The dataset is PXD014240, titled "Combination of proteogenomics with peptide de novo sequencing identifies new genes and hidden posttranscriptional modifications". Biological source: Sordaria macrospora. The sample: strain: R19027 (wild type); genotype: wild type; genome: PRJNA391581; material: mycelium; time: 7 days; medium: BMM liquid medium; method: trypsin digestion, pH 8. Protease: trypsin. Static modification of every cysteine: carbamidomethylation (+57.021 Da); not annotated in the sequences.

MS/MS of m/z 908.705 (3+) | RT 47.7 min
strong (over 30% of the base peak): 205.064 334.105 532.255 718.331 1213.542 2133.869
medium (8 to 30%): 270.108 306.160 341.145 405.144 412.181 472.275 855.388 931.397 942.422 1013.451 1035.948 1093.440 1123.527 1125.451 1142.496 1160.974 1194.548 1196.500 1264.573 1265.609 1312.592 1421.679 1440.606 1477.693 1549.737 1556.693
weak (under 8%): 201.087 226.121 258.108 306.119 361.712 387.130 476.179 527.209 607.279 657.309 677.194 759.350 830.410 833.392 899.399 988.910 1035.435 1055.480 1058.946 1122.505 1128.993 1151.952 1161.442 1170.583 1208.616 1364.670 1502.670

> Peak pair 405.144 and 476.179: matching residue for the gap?
It works out to 71.035, which fits alanine (A) (residue mass 71.037).

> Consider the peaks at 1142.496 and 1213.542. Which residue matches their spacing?
For a gap of 71.046, the match is alanine (A), with residue mass 71.037.

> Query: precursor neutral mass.
2723.093 Da, calculated as (m/z − 1.00728) × 3.

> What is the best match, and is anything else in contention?
  M(ox)GEAADGTDSM(ox)ADQVAEASHWPEMR (0.99)

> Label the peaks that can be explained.
y2 (306.16); y4 (532.26); y5 (718.33); y6 (855.39); y7 (942.42); y8 (1013.45); y9 (1142.50); y10 (1213.54); y10(2+) (607.28); y11 (1312.59); y19 (2133.87); b2 (205.06); b3 (334.11); b4 (405.14); b5 (476.18); y10-NH3 (1196.50); y19-NH3(2+) (1058.95); y21-NH3(2+) (1151.95); b3-CH4SO (270.11); b4-CH4SO (341.15); b4-H2O (387.13); b5-CH4SO (412.18); b6-CH4SO (527.21); internal EA (201.09); internal GEA (258.11)

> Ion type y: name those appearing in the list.
y2, y4, y5, y6, y7, y8, y9, y10, y11 and y19.